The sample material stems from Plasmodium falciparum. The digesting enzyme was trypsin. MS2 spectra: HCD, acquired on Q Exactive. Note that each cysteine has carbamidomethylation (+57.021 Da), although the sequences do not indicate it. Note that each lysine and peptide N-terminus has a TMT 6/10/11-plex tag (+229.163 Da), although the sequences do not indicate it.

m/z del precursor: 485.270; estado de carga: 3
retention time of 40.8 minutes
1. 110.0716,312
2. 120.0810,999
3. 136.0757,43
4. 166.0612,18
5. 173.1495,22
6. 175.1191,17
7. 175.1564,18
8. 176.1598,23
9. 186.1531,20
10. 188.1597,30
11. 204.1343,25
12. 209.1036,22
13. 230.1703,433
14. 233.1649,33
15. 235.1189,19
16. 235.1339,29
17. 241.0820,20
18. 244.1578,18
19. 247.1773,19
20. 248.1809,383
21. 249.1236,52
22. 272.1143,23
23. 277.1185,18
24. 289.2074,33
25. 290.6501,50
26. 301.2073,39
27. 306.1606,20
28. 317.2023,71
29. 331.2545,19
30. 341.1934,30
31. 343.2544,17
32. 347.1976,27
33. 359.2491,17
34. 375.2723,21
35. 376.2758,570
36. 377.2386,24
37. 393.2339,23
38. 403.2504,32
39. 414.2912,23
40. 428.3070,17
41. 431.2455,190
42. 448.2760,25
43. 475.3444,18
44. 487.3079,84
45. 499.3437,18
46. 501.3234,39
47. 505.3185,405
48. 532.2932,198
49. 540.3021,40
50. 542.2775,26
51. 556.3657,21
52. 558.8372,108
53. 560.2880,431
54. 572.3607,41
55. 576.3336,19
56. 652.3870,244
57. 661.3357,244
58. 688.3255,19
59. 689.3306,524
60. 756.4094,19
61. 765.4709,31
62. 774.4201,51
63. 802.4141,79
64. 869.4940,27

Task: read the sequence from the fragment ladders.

For the precursor at m/z 485.270 in charge state 3+, the neutral mass is 1452.788 Da.

Reading from the C-terminal end, the y series starts at water plus a proton (19.018):
y1 376.2758: +357.2580 = K(+229.16)
y2 505.3185: +129.0427 = E
y3 652.3870: +147.0685 = F
y4 765.4709: +113.0839 = L/I
Last y ion to MH+: 688.32 = a gap that this step does not resolve

b fragments, read from the N-terminus, starting with one proton (1.007):
b1 317.2023: +316.1950 = S with the terminal +229.16
b2 431.2455: +114.0432 = N
b3 560.2880: +129.0425 = E
b4 689.3306: +129.0426 = E
b5 802.4141: +113.0835 = L/I
How far from the last b ion to MH+ minus water? 633.37 = a gap that this step does not resolve

Record: peptide SNEELFEK, matched; mass 1452.787 Da, calculated. The mass differences alone cannot distinguish L from I.

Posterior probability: 99%
Ion assignments: 120.0810 is immonium F, 230.1703 is tag ion, 244.1578 is y2-H2O 2+, 249.1236 is int FE-CO, 277.1185 is int FE, 289.2074 is a1, 317.2023 is b1, 359.2491 is y1-NH3, 376.2758 is y1, 403.2504 is a2, 431.2455 is b2, 487.3079 is y2-H2O, 505.3185 is y2, 532.2932 is a3, 542.2775 is b3-H2O, 560.2880 is b3, 652.3870 is y3, 661.3357 is a4, 689.3306 is b4, 765.4709 is y4, 774.4201 is a5, 802.4141 is b5